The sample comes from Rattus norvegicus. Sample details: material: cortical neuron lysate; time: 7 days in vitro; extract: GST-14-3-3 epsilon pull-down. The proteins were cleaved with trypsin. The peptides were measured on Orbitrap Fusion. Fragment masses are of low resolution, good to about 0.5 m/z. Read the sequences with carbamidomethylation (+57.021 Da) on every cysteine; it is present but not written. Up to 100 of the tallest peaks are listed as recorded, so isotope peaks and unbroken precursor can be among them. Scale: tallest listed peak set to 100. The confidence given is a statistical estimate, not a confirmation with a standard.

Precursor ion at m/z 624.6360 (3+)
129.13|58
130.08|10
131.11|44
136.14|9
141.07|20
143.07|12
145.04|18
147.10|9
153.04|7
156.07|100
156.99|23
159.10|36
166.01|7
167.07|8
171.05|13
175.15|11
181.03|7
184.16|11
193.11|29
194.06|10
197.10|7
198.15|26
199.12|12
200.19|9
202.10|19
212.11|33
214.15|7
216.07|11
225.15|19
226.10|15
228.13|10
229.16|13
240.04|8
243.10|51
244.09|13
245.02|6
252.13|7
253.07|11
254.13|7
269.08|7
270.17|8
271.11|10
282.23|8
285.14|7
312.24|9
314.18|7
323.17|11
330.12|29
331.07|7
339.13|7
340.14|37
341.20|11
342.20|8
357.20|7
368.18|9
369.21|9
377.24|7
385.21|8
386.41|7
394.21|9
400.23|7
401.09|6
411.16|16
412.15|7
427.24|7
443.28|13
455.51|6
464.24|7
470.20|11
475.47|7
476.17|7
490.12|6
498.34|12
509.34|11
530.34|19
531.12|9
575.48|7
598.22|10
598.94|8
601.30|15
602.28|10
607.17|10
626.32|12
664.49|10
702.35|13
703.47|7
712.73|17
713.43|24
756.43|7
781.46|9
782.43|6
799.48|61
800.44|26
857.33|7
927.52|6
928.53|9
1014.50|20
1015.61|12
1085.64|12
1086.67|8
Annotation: y1 +K 147.10 | y1-H2O 129.13 | y3-H2O 271.11 | b2-NH3 269.08 | b5-NH3 470.20 | b7²⁺ or y7²⁺ 330.12 | b9²⁺ or y9²⁺ 394.21 | y14²⁺ or b14²⁺ 607.17 | y11 or b11 1014.50 | y12 or b12 1085.64
What it could be:
  ERSGGN(+0.98)GAGARAGAPSEGAAK | 20%
  EINMVDILM(+15.99)RYSEDK | 5%